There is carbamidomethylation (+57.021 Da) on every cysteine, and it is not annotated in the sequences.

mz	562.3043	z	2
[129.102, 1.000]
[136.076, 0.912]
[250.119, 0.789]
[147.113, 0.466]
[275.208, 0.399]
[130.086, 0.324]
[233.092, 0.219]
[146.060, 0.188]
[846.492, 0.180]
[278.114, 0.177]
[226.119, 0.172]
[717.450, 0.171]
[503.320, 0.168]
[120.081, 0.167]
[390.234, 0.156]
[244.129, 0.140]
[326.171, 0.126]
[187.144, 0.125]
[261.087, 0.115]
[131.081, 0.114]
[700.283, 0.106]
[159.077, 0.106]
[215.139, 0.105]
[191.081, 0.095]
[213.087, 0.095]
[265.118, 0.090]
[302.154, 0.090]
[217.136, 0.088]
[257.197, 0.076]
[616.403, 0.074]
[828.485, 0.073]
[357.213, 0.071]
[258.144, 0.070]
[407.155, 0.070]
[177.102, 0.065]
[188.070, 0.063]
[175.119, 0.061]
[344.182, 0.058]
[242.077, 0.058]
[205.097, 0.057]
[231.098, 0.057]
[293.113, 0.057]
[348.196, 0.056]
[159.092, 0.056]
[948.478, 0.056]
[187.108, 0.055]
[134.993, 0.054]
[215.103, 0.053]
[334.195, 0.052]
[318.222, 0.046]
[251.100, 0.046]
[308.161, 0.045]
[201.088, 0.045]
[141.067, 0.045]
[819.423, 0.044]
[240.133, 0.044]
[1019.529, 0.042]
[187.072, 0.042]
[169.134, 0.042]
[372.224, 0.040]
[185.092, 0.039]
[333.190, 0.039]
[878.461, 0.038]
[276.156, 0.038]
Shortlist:
#1 NYETILDKK (secure)
Elemental formula: C50H82N12O17; Calculated monoisotopic mass: 1122.5921 Da; Precursor mass error: +1.7 ppm; Bonds covered: 7 of 8; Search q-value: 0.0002; Protein: TIGR03545 family protein (TDE_1580, Q73MC9); Position in protein: 701-709; Stretches of unproven order: N1-Y2
Fragment ions: 147.113 [y1 +K]; 275.208 [y2 +K]; 390.234 [y3 +D]; 503.320 [y4 +L]; 616.403 [y5 +I]; 717.450 [y6 +T]; 846.492 [y7 +E]; 278.114 [b2 +NY]; 407.155 [b3 +E]; 129.102 [y1-H2O]; 130.086 [y1-NH3]; 257.197 [y2-H2O]; 372.224 [y3-H2O]; 828.485 [y7-H2O]; 261.087 [b2-NH3]; 250.119 [a2]; 187.144 [internal TI-CO]; 213.087 [internal ET-H2O]; 215.139 [internal TI]; 231.098 [internal ET]; 244.129 [internal DK]; 265.118 [internal YE-CO]; 293.113 [internal YE]; 326.171 [internal ETI-H2O]; 344.182 [internal ETI]; 357.213 [internal LDK]; 136.076 [imm(Y)]

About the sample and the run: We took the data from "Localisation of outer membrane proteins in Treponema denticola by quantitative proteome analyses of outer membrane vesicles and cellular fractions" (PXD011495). The sample was prepared from Treponema denticola ATCC 35405. Experimental condition: strain: ATCC 35405. Proteins were digested with trypsin. Data acquired on Q Exactive.